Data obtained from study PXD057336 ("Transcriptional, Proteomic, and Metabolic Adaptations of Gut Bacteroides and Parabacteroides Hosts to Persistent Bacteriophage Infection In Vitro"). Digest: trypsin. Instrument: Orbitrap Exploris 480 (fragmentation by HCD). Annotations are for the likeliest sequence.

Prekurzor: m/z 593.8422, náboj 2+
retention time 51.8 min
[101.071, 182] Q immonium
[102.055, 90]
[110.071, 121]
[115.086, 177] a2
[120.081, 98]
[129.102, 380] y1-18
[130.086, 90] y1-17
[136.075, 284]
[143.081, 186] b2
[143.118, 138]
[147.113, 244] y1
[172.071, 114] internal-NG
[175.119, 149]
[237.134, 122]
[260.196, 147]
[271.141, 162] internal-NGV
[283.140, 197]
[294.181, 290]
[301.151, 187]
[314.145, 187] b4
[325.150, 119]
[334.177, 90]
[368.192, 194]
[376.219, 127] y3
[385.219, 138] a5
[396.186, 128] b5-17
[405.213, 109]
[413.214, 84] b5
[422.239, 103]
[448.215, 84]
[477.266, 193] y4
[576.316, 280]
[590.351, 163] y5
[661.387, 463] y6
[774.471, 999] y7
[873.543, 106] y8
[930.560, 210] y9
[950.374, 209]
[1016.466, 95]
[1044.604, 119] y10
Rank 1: AANGVIAITTQK (0.99)
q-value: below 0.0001
Observed mass: 1185.670 Da